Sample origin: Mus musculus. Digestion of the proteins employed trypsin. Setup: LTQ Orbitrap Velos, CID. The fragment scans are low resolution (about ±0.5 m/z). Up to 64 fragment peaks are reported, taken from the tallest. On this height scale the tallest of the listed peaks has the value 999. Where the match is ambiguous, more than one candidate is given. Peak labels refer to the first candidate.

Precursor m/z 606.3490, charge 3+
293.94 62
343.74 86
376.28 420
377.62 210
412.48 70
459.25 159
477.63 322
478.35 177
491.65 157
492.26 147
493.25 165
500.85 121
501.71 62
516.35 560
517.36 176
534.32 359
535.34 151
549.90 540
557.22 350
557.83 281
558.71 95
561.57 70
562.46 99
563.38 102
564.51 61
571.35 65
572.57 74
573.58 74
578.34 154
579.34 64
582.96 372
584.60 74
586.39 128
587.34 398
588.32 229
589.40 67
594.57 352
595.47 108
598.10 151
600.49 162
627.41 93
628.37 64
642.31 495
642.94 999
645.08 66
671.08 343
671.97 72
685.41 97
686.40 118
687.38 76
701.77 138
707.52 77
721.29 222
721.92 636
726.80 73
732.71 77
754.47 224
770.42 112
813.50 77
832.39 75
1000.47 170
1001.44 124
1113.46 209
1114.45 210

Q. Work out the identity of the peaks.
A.
376.28 y1 +K(+229.16)
534.32 y3 +GT
586.39 b4
685.41 b5 +V
1000.47 b7 +SC(+125.05)
500.85 b7²⁺
1113.46 b8 +L
557.22 b8²⁺
642.31 b10²⁺ +VA
671.08 b11²⁺ +G
721.29 b12²⁺ +T
459.25 y2-H2O
516.35 y3-H2O
587.34 y4-H2O
686.40 y5-H2O
600.49 precursor-H2O³⁺
517.36 y3-H2O iso1
535.34 y3 iso1
1001.44 b7 iso1

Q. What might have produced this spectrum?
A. (+229.16)-LGGEVSC(+125.05)LVAGTK(+229.16)
Confidence: firm